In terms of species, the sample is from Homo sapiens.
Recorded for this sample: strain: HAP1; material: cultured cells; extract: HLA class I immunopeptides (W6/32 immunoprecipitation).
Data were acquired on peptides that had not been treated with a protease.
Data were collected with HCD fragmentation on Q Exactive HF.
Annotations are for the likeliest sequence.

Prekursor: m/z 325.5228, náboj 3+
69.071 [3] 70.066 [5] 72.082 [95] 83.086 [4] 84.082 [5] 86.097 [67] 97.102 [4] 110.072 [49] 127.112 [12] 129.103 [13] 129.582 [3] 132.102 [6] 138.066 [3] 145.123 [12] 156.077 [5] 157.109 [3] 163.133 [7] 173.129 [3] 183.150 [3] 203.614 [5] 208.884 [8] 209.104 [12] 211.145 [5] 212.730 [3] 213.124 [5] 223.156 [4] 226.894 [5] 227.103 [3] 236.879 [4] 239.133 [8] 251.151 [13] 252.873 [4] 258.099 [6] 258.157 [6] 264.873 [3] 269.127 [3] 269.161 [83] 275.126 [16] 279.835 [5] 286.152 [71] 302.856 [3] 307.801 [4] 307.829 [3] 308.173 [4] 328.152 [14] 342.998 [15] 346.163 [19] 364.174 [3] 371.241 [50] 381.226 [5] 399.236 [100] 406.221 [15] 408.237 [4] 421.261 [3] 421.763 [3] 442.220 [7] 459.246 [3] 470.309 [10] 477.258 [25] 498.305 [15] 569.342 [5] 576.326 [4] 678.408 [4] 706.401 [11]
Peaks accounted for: 399.236: b3, 72.082: imm V, 269.161: y2, 286.152: b2, 86.097: imm L/I, 371.241: a3, 110.072: imm H, 477.258: y4, 346.163: int. AHH, 275.126: int. HH, 498.305: b4, 406.221: y3, 251.151: y2-H2O, 209.104: int. AH, 706.401: b6, 470.309: a4, 239.133: y4++, 132.102: y1, 258.157: a2, 203.614: y3++, 381.226: b3-H2O, 569.342: b5, 576.326: y5, 678.408: a6, 308.173: int. VAH, 459.246: y4-H2O, 269.127: b2-NH3
Putative peptide: RELVAHHL (0.99)
Mods: none | Chemical formula: C43H71N15O11 | Error: +0.8 ppm | Intensity explained: 78% | Protein: Cyclin-I (CCNI, Q14094) | Position in protein: 240-247 | Protein's organism: Homo sapiens | Measured neutral mass: 973.547 Da